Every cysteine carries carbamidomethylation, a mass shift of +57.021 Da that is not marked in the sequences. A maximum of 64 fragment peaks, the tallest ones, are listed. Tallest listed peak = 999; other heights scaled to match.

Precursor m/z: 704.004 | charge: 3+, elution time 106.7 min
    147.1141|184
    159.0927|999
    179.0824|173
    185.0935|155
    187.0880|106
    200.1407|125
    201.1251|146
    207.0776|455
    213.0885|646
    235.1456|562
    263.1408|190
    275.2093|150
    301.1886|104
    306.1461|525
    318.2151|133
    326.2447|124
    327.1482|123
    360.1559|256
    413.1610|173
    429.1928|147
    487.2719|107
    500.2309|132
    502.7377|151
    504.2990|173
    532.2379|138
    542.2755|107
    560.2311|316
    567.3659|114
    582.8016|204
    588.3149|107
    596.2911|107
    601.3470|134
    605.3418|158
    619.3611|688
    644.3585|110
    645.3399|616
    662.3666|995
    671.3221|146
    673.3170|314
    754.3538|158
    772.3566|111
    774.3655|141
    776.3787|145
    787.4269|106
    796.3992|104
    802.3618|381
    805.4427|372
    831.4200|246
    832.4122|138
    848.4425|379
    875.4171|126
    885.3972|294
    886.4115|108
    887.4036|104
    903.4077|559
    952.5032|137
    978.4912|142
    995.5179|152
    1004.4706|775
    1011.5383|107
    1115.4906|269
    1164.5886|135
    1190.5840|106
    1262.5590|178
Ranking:
#1 MSGHFLETPDFWGTWK[+43.0058]K (0.90)
Modifications: carbamylation on K16
Share of listed intensity explained: 56%
Bonds covered: 12 of 16
Observed mass: 2108.990 Da
Residues the ladder does not order: M1-H4, P9-D10
Peaks accounted for: y1 (147.11), W immonium (159.09), int(PD-CO) (185.09), int(PD) (213.09), y2-NH3 (301.19), y2 (318.22), int(PDF) (360.16), b4 (413.16), int(SGHF) (429.19), y3-NH3 (487.27), y3 (504.30), a5 (532.24), b5 (560.23), y4-NH3 (588.31), y4 (605.34), y5-H2O (644.36), y5-NH3 (645.34), y5 (662.37), b6 (673.32), a7 (774.37), b7 (802.36), y6-NH3 (831.42), y6 (848.44), a8 (875.42), b8-H2O (885.40), b8 (903.41), y7-NH3 (978.49), y7 (995.52), b10 (1115.49), y9-NH3 (1190.58), b11 (1262.56)

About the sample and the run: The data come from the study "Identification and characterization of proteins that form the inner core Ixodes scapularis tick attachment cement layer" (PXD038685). Organisms in this study: Ixodes scapularis and Oryctolagus cuniculus. Recorded for this sample: extract: urea protein extract, trypsin digest. Digested with trypsin. The instrument used was Q Exactive HF.